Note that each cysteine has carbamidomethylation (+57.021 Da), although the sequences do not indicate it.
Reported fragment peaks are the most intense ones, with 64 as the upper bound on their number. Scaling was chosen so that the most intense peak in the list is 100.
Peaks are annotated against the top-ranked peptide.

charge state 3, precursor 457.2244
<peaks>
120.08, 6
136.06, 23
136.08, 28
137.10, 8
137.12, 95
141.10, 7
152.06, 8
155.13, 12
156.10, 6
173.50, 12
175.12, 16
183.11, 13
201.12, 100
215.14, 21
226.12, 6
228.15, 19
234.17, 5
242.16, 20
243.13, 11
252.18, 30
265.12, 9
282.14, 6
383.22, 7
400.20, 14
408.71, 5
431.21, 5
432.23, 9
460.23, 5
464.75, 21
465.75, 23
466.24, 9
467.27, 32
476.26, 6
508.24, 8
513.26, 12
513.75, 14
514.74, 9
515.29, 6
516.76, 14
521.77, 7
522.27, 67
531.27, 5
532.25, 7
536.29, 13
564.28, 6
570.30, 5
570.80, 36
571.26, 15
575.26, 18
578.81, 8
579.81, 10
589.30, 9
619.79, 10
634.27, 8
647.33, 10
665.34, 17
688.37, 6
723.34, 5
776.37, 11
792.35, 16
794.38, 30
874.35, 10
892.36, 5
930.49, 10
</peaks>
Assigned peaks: 155.13 y1+, 242.16 y2+, 467.27 y4+, 634.27 y5+, 892.36 y7+, 514.74 y8++, 564.28 y9++, 243.13 b2+, 137.12 y1-H2O+, 536.29 y5-H3PO4+, 665.34 y6-H3PO4+, 794.38 y7-H3PO4+, 874.35 y7-H2O+, 930.49 y8-H3PO4+, 465.75 y8-H3PO4++, 579.81 y10-H3PO4++, 619.79 y10-H2O++, 215.14 a2+
Peptide call: IEVK(+8)EES(ph)PQSK(+8) - high, 99%
Modifications: a heavy SILAC label on K4, phosphorylation on S7 and a heavy SILAC label on K11
Bonds covered: 7 of 10
Taxon: Homo sapiens
Precursor neutral mass: 1368.651 Da

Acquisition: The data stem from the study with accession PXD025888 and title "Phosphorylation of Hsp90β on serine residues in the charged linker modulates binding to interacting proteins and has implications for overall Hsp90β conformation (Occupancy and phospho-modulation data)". Species of origin: Homo sapiens. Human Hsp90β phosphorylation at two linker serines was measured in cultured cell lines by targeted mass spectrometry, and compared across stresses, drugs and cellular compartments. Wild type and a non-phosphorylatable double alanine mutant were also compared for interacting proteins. The instrument was Orbitrap Fusion.